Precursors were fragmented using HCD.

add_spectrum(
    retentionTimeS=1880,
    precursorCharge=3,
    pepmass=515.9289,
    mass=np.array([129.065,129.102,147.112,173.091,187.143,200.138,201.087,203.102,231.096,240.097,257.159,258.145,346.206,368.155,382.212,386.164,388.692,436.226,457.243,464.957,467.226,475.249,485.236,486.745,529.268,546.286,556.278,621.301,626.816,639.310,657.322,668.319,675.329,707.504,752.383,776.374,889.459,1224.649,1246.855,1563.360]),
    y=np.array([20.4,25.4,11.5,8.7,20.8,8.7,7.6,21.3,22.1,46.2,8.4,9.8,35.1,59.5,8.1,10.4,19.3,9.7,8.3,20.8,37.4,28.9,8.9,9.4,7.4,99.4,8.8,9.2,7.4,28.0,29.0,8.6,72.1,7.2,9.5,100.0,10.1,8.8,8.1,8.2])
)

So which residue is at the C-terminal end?
K, lysine.

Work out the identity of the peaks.
147.112 -> y1 +K | 346.206 -> y3 +AQ | 475.249 -> y4 +E | 546.286 -> y5 +A | 675.329 -> y6 +E | 776.374 -> y7 +T | 388.692 -> y7++ | 889.459 -> y8 +L | 386.164 -> b3 +EQQ | 485.236 -> b4 +V | 556.278 -> b5 +A | 657.322 -> b6 +T | 129.102 -> y1-H2O | 257.159 -> y2-H2O | 258.145 -> y2-NH3 | 457.243 -> y4-H2O | 436.226 -> y8-H2O++ | 486.745 -> y9-H2O++ | 240.097 -> b2-H2O | 368.155 -> b3-H2O | 467.226 -> b4-H2O | 639.310 -> b6-H2O | 752.383 -> b7-H2O | 173.091 -> AT internal | 201.087 -> EA internal | 203.102 -> TE-CO internal | 231.096 -> TE internal

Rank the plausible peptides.
EQQVATLTEAEAQK
Conf.: confident
Runners-up: n/a

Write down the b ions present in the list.
b3, b4, b5 and b6.